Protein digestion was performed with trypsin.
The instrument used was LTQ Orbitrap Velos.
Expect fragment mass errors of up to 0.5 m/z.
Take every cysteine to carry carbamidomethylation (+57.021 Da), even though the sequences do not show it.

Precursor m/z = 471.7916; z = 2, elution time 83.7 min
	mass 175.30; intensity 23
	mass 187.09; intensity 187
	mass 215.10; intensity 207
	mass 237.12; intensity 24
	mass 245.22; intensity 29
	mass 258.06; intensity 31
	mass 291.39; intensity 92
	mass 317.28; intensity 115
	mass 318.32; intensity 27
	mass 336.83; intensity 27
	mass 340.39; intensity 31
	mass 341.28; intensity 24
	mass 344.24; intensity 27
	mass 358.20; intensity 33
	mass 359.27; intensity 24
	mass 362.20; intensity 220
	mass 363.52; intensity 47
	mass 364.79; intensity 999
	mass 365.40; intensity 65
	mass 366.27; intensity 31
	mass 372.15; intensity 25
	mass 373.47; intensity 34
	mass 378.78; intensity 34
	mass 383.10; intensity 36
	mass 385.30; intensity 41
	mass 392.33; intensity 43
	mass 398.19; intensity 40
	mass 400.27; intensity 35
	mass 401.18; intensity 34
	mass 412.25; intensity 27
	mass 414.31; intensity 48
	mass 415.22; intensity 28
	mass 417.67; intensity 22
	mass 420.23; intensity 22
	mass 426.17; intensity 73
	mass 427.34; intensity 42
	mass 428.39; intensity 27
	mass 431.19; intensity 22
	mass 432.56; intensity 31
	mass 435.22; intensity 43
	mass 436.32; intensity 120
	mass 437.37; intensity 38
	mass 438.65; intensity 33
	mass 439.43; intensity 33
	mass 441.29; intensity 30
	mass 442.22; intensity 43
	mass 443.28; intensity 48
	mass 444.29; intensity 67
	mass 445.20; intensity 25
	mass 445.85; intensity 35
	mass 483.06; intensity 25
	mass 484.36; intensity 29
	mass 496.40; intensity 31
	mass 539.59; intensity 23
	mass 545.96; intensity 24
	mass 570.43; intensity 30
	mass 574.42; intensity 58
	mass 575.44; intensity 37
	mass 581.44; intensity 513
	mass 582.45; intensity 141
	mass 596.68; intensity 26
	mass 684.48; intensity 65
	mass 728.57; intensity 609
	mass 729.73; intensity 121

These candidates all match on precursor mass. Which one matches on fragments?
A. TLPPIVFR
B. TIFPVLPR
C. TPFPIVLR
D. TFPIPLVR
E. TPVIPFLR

Candidate B: TIFPVLPR. b and y ion matches: 4 for A, 9 for B, 2 for C, 2 for D and 2 for E.

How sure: 95%
Peak annotations: a2 at 187.09; b2 at 215.10; y5^2 at 291.39; b3-18 at 344.24; b3 at 362.20; y6^2 at 364.79; y3 at 385.30; b4-18 at 441.29; y4 at 484.36; y5 at 581.44; y5 iso1 at 582.45; y6 at 728.57; y6 iso1 at 729.73